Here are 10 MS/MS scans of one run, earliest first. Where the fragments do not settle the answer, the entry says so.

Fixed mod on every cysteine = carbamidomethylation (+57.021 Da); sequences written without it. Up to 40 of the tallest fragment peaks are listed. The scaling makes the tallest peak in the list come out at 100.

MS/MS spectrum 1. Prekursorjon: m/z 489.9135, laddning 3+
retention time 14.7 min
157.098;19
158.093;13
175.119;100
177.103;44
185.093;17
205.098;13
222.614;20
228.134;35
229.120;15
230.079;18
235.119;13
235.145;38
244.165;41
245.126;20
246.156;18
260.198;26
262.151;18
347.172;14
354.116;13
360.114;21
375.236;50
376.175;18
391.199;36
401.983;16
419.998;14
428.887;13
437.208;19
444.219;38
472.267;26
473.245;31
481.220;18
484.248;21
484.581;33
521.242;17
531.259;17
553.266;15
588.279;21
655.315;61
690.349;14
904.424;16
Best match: no reliable match

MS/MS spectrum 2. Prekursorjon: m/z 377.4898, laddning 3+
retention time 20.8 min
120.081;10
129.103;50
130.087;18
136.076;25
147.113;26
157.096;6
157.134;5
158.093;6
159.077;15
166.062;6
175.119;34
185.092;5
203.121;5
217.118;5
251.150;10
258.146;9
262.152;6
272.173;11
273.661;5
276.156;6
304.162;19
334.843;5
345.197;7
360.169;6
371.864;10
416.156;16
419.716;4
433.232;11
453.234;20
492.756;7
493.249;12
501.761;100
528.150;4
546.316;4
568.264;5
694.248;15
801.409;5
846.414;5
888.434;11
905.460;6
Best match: DAIHCDDER [90%]
Molecular formula: C43H67N15O19S | Error: +1.5 ppm | Intensity explained: 20%
Assigned peaks: [(158.093, "y1-NH3"), (159.077, "a2"), (175.119, "y1"), (304.162, "y2"), (416.156, "y6++"), (694.248, "y5")]

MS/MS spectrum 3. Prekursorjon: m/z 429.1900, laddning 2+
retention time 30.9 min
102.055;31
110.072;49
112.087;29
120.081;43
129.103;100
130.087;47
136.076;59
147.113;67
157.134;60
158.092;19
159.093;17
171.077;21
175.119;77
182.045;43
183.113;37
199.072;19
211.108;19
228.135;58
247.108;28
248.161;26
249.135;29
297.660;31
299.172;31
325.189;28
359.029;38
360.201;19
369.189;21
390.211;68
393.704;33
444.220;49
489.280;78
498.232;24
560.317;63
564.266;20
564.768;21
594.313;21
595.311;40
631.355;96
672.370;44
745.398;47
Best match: DM(ox)AEFTK [65%]
Assigned peaks: [(102.055, "imm E"), (120.081, "imm F"), (129.103, "y1-H2O"), (130.087, "y1-NH3"), (147.113, "y1"), (199.072, "b2-CH4SO"), (248.161, "y2"), (595.311, "y5")]

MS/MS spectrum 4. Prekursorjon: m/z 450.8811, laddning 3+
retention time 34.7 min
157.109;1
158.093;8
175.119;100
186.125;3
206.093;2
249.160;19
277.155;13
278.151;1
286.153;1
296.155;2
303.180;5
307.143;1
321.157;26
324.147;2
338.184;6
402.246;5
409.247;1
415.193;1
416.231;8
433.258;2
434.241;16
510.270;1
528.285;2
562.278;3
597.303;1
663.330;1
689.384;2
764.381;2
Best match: ERELCTCVGAR [99%]
Molecular formula: C52H91N19O19S2 | Error: +2.6 ppm | Intensity explained: 55% | Protein's organism: Bombyx mori
Assigned peaks: [(157.109, "y1-H2O"), (158.093, "y1-NH3"), (175.119, "y1"), (286.153, "b2"), (303.180, "y3"), (402.246, "y4"), (415.193, "b3"), (510.270, "b4-H2O"), (528.285, "b4"), (562.278, "y5"), (663.330, "y6")]

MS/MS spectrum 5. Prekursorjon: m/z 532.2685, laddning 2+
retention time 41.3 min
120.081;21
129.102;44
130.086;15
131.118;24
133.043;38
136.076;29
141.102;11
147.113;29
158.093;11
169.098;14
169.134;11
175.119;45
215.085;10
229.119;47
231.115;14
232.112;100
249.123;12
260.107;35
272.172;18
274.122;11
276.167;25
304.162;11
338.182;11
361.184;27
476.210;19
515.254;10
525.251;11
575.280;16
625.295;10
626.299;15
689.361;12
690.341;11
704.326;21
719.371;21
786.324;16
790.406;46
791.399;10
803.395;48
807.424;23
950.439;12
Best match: LCATLNDTR [75%]
Assigned peaks: [(133.043, "imm C(cam)"), (158.093, "y1-NH3"), (175.119, "y1"), (274.122, "b2"), (276.167, "y2"), (719.371, "y6"), (790.406, "y7"), (950.439, "y8")]

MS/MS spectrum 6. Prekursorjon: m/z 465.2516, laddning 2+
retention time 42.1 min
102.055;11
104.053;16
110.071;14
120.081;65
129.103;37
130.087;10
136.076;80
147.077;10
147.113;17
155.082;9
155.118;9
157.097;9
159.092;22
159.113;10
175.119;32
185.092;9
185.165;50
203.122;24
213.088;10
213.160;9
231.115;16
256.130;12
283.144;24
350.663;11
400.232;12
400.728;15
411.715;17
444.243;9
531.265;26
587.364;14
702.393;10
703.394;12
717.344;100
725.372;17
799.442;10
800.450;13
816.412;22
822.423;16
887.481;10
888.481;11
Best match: IVWNNQR [75%]
Assigned peaks: [(159.092, "imm W"), (175.119, "y1"), (185.165, "a2"), (213.160, "b2"), (350.663, "y5-NH3++"), (531.265, "y4"), (717.344, "y5"), (816.412, "y6")]

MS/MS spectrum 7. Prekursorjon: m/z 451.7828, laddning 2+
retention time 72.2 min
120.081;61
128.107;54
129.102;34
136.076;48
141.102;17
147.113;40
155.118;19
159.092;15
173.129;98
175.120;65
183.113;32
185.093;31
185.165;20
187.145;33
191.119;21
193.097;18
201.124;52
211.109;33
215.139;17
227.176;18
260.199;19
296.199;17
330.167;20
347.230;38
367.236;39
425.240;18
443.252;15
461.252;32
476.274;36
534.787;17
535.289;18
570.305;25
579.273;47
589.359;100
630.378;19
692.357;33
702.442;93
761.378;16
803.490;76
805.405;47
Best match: VTILESIK [99%]
Molecular formula: C41H75N9O13 | Error: +2.9 ppm | Intensity explained: 51% | Protein's organism: Bombyx mori
Assigned peaks: [(129.102, "y1-H2O"), (147.113, "y1"), (173.129, "a2"), (183.113, "b2-H2O"), (187.145, "internal-TI-CO"), (201.124, "b2"), (215.139, "internal-TI"), (227.176, "internal-IL"), (260.199, "y2"), (296.199, "b3-H2O"), (330.167, "internal-LES"), (347.230, "y3"), (443.252, "internal-ILES"), (476.274, "y4"), (589.359, "y5"), (702.442, "y6"), (803.490, "y7")]

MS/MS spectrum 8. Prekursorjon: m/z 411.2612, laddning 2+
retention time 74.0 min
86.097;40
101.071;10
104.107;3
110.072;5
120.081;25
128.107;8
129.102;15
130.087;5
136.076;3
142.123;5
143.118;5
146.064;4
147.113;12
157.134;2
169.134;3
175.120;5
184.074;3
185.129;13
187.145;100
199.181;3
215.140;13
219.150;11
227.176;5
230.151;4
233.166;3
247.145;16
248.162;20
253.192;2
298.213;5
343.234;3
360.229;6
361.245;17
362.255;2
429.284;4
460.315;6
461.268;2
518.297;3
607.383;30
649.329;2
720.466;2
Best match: TIFVLTK [95%]
Molecular formula: C40H68N8O10 | Error: +2.4 ppm | Intensity explained: 77%
Assigned peaks: [(86.097, "imm L/I"), (120.081, "imm F"), (129.102, "y1-H2O"), (130.087, "y1-NH3"), (147.113, "y1"), (187.145, "a2"), (215.140, "b2"), (219.150, "internal-FV-CO"), (230.151, "y2-H2O"), (247.145, "internal-FV"), (248.162, "y2"), (343.234, "y3-H2O"), (360.229, "internal-IFV"), (361.245, "y3"), (460.315, "y4"), (607.383, "y5"), (720.466, "y6")]

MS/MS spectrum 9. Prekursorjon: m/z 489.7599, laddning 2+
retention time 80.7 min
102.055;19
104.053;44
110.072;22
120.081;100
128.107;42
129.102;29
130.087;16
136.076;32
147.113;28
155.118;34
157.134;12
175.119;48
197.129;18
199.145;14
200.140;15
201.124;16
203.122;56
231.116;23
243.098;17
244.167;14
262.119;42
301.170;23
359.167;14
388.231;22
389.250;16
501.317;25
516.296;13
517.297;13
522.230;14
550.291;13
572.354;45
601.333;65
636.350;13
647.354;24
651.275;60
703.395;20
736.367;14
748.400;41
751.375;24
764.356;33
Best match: VMFPDITR [65%]
Assigned peaks: [(104.053, "imm M"), (120.081, "imm F"), (175.119, "y1"), (203.122, "a2"), (231.116, "b2"), (301.170, "y5++"), (389.250, "y3"), (601.333, "y5"), (748.400, "y6")]

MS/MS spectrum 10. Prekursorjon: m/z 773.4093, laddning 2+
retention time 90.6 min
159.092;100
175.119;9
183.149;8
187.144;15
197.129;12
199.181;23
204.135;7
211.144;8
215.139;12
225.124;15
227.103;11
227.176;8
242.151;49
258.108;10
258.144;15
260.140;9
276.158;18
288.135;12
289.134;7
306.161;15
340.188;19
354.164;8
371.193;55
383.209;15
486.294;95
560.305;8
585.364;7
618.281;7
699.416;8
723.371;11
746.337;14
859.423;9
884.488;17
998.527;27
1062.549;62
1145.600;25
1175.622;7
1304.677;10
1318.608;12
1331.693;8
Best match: LQELPEIYDQIGK [90%]
Molecular formula: C70H112N16O23 | Error: -3.0 ppm | Intensity explained: 33%
Assigned peaks: [(204.135, "y2"), (225.124, "b2-NH3"), (242.151, "b2"), (340.188, "internal-ELP"), (354.164, "b3-NH3"), (371.193, "b3"), (560.305, "y5"), (618.281, "internal-PEIYD"), (723.371, "y6"), (746.337, "internal-PEIYDQ"), (1062.549, "y9"), (1304.677, "y11")]
Looks chimeric with: ITWFNGQNVPIEK (2+, m/z 773.41): b2 215.139, y2 276.158, y4 486.294, y5 585.364, y8 884.488, y9 998.527, y10 1145.600

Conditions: The biological material was derived from Bombyx mori. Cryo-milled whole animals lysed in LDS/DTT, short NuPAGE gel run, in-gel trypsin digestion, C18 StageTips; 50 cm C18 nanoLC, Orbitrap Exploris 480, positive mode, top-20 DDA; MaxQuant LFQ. Sample details: material: whole animal; time: pupa, day 3 post-pupation; stage: pupa. Enzyme used for proteolysis: trypsin. Peptides were fragmented with HCD and the spectra were recorded on Orbitrap Exploris 480.